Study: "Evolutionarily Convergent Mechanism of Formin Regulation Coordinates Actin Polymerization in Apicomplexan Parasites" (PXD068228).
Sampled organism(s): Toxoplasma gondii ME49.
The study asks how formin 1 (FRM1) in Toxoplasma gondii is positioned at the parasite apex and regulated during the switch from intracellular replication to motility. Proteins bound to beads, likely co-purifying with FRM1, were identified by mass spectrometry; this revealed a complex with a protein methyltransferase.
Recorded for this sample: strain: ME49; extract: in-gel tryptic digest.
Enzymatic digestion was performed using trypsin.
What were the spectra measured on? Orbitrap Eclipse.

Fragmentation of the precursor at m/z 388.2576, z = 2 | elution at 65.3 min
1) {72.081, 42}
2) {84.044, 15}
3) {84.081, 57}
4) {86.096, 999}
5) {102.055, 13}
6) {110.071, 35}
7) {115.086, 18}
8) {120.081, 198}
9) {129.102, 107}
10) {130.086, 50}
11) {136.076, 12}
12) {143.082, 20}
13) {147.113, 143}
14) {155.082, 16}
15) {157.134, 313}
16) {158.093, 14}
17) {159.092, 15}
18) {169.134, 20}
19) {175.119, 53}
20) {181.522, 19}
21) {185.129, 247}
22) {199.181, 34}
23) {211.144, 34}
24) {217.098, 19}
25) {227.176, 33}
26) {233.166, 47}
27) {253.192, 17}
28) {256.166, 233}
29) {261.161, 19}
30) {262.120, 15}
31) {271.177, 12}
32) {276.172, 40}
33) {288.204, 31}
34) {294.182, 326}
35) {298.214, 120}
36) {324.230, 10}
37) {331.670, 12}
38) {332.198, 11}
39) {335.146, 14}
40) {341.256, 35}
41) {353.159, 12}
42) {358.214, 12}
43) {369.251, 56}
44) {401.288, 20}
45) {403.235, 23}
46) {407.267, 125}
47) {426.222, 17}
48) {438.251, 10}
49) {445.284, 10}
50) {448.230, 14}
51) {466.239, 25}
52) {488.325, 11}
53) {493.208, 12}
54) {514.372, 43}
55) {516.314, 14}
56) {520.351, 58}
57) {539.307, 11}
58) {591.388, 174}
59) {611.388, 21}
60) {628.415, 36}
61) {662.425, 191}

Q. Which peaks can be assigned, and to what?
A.
K-17 immonium	84.081
L/I immonium	86.096
int(AA-28)	115.086
F immonium	120.081
y1-18	129.102
y1-17	130.086
int(AA)	143.082
y1	147.113
a2	157.134
b2	185.129
int(LL-28)	199.181
int(LL)	227.176
int(LF-28)	233.166
b3	256.166
int(LF)	261.161
y2-18	276.172
y2	294.182
int(ALL)	298.214
a4	341.256
b4	369.251
y3	407.267
int(ALLF)	445.284
y4	520.351
y5	591.388
b6-18	611.388
y6	662.425

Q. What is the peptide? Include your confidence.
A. LAALLFK
Probability: 0.99
Other candidates: nothing close

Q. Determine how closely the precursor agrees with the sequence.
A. Since the calculated m/z is 388.2575, the error works out to +0.4 ppm.

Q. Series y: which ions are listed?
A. y1, y2, y3, y4, y5 and y6.

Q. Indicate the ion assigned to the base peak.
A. At m/z 86.096 the ion is L/I immonium, which denotes the immonium ion of leucine or isoleucine.

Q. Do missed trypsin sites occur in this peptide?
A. No.